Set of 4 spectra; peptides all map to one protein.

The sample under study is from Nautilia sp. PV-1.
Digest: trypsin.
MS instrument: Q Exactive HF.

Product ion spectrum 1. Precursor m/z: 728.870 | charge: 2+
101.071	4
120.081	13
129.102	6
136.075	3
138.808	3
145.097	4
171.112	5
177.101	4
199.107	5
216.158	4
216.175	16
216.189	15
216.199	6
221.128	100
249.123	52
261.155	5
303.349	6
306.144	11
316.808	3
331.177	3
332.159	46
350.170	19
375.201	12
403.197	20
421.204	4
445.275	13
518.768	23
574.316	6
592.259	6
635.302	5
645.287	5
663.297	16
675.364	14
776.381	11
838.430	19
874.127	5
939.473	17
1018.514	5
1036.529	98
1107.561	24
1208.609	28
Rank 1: TFTAPTYTEALNK (secure)
Matched peaks: [(120.08, "immonium F"), (129.10, "y1-H2O"), (136.08, "immonium Y"), (171.11, "int(PT-CO)"), (199.11, "int(PT)"), (221.13, "a2"), (249.12, "b2"), (261.16, "y2"), (332.16, "b3-H2O"), (350.17, "b3"), (403.20, "b4-H2O"), (421.20, "b4"), (445.28, "y4"), (518.77, "y9++"), (574.32, "y5"), (592.26, "int(PTYTE)"), (663.30, "int(PTYTEA)"), (675.36, "y6"), (838.43, "y7"), (939.47, "y8"), (1018.51, "y9-H2O"), (1036.53, "y9"), (1107.56, "y10"), (1208.61, "y11")]

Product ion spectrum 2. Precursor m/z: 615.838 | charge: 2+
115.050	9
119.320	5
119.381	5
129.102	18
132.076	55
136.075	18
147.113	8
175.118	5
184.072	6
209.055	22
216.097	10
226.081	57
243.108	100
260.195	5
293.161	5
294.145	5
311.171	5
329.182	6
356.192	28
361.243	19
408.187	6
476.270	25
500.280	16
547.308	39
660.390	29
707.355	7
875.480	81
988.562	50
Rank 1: NQISQIADTLK (secure)
Matched peaks: [(129.10, "y1-H2O"), (147.11, "y1"), (216.10, "int(SQ)"), (226.08, "b2-NH3"), (243.11, "b2"), (260.20, "y2"), (311.17, "int(QIS-H2O)"), (329.18, "int(QIS)"), (356.19, "b3"), (361.24, "y3"), (476.27, "y4"), (547.31, "y5"), (660.39, "y6"), (875.48, "y8"), (988.56, "y9")]

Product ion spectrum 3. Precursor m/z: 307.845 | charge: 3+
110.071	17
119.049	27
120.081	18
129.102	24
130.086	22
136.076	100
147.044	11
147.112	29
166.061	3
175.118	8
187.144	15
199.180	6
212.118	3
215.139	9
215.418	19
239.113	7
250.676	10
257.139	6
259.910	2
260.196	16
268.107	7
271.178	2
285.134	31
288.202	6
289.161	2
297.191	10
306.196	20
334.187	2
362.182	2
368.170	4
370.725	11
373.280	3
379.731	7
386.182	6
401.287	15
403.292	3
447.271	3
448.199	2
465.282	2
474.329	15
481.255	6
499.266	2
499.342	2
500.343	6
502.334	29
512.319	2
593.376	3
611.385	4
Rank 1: YFHTLLK (secure)
Matched peaks: [(110.07, "immonium H"), (120.08, "immonium F"), (129.10, "y1-H2O"), (130.09, "y1-NH3"), (136.08, "immonium Y"), (147.11, "y1"), (187.14, "y3++"), (215.14, "int(TL)"), (239.11, "int(HT)"), (257.14, "int(FH-CO)"), (260.20, "y2"), (285.13, "int(FH)"), (297.19, "y5-H2O++"), (306.20, "y5++"), (368.17, "int(FHT-H2O)"), (370.73, "y6-H2O++"), (373.28, "y3"), (379.73, "y6++"), (386.18, "int(FHT)"), (448.20, "b3"), (465.28, "int(HTLL)"), (474.33, "y4"), (499.27, "int(FHTL)"), (593.38, "y5-H2O"), (611.39, "y5")]

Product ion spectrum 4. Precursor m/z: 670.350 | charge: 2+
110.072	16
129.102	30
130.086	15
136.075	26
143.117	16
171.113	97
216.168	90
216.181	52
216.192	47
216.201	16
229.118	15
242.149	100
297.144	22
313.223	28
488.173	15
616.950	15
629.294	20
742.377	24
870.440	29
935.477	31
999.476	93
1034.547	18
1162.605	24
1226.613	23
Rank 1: IGAVEQLM(ox)TYAK (secure)
Matched peaks: [(129.10, "y1-H2O"), (130.09, "y1-NH3"), (136.08, "immonium Y"), (143.12, "a2"), (171.11, "b2"), (229.12, "int(VE)"), (242.15, "b3"), (629.29, "y5"), (742.38, "y6"), (870.44, "y7"), (935.48, "y8-CH4SO"), (999.48, "y8"), (1034.55, "y9-CH4SO"), (1162.61, "y11-CH4SO"), (1226.61, "y11")]

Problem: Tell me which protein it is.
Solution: Flagellar biosynthesis protein FlhF (NAMH_1350, B9L5V5, Nautilia profundicola).

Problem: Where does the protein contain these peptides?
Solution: TFTAPTYTEALNK (5-17), NQISQIADTLK (122-132), YFHTLLK (195-201), IGAVEQLMTYAK (261-272).

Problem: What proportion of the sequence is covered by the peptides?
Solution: In residues: 43 of 416, or 10%.